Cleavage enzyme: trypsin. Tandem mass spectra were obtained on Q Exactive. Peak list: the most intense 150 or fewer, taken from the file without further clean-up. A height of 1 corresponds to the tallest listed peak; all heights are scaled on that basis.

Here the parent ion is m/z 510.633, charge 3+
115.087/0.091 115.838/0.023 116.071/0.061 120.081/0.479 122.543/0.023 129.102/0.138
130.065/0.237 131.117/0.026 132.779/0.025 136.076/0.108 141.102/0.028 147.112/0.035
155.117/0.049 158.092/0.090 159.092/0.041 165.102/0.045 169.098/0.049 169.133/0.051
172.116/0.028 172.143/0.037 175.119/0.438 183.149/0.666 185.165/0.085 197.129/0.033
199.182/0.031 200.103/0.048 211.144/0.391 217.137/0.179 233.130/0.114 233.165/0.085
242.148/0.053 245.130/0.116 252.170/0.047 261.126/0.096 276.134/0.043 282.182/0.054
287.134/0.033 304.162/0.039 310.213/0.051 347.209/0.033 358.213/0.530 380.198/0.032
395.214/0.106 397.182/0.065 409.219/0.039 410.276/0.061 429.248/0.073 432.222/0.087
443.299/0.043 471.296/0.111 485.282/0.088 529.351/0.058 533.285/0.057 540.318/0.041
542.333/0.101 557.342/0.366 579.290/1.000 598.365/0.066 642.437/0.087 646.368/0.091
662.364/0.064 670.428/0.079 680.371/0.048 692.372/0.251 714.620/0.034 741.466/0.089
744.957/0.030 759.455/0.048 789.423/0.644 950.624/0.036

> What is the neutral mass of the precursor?
Evaluating 3 × (m/z − 1.00728) gives 1528.877 Da.

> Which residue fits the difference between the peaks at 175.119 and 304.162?
The step is 129.043; glutamate (E) has residue mass 129.043 and matches it.

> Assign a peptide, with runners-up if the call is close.
KAPIFLAPLFQER - secure, 99%

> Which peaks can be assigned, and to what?
imm F at 120.081 | internal AP-CO at 141.102 | y1-NH3 at 158.092 | internal AP at 169.098 | a2 at 172.143 | y1 at 175.119 | internal PI-CO at 183.149 | b4-NH3 2+ at 197.129 | internal PI at 211.144 | internal FQ at 276.134 | internal API at 282.182 | y2-NH3 at 287.134 | y2 at 304.162 | internal PIF at 358.213 | y6 2+ at 395.214 | b4 at 410.276 | internal APIF at 429.248 | y3 at 432.222 | internal PIFL at 471.296 | a5 at 529.351 | b5-NH3 at 540.318 | internal PIFLA at 542.333 | b5 at 557.342 | y4 at 579.290 | a6 at 642.437 | b6 at 670.428 | y5 at 692.372 | b7 at 741.466 | y6 at 789.423

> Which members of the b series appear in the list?
b4, b5, b6 and b7.

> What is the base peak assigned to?
m/z 579.290 represents y4, namely the last 4 residues (FQER), charge 1+.

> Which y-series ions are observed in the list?
y1, y2, y3, y4, y5 and y6.